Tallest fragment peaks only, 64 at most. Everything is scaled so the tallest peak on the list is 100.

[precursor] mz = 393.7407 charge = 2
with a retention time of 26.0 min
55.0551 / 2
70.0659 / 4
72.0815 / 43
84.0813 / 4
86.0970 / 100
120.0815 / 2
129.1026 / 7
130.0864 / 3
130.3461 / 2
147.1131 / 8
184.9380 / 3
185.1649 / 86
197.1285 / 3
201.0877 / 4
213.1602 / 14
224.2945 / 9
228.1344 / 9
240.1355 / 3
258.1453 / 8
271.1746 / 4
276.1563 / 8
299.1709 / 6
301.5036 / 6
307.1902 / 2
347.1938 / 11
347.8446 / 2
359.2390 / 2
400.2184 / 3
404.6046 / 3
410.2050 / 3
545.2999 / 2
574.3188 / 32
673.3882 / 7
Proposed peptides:
- LVGGLAEK 99%
Mods: none; Formula: C35H63N9O11; Monoisotopic mass: 785.4647 Da; Precursor mass error: +2.7 ppm; Bond coverage: 5 of 7; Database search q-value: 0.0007; Protein match: ABC transporter substrate-binding protein (OGH68_25845, A0ABY6IC16); Protein positions: 83-90; Taxon: Streptomyces peucetius; Precursor neutral mass: 785.467 Da; Order taken from the database: G3-L5
Annotated peaks:
86.0970,imm. L/I
185.1649,a2
72.0815,imm. V
574.3188,y6
213.1602,b2
347.1938,y3
228.1344,internal GGL
276.1563,y2
147.1131,y1
258.1453,y2-H2O
129.1026,y1-H2O
673.3882,y7
299.1709,internal GGLA
84.0813,imm. K-NH3
201.0877,internal AE
130.0864,y1-NH3

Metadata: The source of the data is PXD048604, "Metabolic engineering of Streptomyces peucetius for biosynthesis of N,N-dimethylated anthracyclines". The sample derives from Streptomyces peucetius subsp. caesius. Digestion enzyme: trypsin. The instrument was Q Exactive HF, and the fragmentation method was HCD.